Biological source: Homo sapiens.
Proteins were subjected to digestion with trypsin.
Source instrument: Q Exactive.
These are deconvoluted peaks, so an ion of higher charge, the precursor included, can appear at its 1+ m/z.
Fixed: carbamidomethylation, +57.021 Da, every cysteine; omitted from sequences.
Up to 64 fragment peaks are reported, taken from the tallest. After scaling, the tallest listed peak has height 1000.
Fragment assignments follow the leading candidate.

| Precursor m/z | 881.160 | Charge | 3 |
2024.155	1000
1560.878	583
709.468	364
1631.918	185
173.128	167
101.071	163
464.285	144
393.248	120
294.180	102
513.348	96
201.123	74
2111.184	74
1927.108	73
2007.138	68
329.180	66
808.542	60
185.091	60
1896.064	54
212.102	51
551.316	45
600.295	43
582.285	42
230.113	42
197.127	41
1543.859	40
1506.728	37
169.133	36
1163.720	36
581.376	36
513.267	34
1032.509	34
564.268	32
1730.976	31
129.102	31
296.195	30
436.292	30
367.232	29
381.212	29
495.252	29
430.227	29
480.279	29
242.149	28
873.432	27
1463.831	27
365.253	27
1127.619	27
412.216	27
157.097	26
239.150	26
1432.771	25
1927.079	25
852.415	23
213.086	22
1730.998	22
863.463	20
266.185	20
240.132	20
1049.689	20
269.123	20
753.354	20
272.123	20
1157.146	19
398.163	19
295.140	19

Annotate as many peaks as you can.
  101.071 imm Q
  129.102 y1-18
  157.097 internal SP-28
  169.133 internal PV-28
  173.128 a2
  185.091 internal SP
  197.127 internal PV
  201.123 b2
  212.102 internal QT-18
  230.113 internal QT
  242.149 internal LQ
  269.123 internal PGN
  294.180 internal PPV
  296.195 internal PVV
  329.180 b3
  367.232 internal PVVA
  381.212 internal SPPV
  393.248 internal PPVV
  398.163 internal PGNE
  412.216 b4-18
  430.227 b4
  464.285 internal PPVVA
  513.267 b5-18
  513.348 y4
  600.295 b6-18
  709.468 y6
  808.542 y7
  1157.146 y23(2+)
  1163.720 y11
  1463.831 y14
  1543.859 y15-17
  1560.878 y15
  1631.918 y16
  1730.998 y17
  1927.108 y19
  2007.138 y20-17
  2024.155 y20
  2111.184 y21

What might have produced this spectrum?
#1 SLQTTSPPVVAPGNENGLAVPVPLRK | 99%

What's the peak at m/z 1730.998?
The ion y17 gives the peak at m/z 1730.998; it corresponds to the last 17 residues (VAPGNENGLAVPVPLRK), charge 1+.